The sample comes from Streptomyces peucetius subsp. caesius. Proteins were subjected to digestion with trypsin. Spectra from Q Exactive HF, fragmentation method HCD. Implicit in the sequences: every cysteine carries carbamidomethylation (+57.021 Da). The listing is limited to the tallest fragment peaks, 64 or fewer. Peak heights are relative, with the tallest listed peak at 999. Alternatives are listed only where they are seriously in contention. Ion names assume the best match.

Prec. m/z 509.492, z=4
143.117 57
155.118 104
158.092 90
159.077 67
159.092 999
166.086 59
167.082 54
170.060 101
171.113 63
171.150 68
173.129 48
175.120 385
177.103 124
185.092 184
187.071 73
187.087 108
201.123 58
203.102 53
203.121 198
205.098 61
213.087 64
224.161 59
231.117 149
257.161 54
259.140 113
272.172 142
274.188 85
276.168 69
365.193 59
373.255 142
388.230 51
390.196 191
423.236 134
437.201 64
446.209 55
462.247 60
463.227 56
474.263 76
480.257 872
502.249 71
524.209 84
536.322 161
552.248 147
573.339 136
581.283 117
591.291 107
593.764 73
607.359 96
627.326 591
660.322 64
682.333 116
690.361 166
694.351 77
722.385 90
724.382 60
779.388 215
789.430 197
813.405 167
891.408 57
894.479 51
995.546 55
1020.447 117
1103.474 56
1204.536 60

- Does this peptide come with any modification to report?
  No.

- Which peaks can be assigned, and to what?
  y1 +R	175.120
y2 +T	276.168
y3 +F	423.236
y4 +G	480.257
y5 +F	627.326
y6 +W	813.405
b4	365.193
b5 +H	502.249
b7 +GT	660.322
b10 +SSG	891.408
b10 2+	446.209
b11 +E	1020.447
y1-NH3	158.092
y2-NH3	259.140
y4-H2O	462.247
y4-NH3	463.227
b10-H2O 2+	437.201
b12-H2O 2+	552.248
b13-H2O	1204.536
int GT	159.077
int FG-CO	177.103
int TT-H2O	185.092
int GE	187.071
int TT	203.102
int FG	205.098
Imm-W	159.092

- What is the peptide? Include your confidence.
  #1 AGVHHGTSSGETTWFGFTR	99%

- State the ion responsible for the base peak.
  The ion at m/z 159.092 is Imm-W, corresponding to the immonium ion of tryptophan.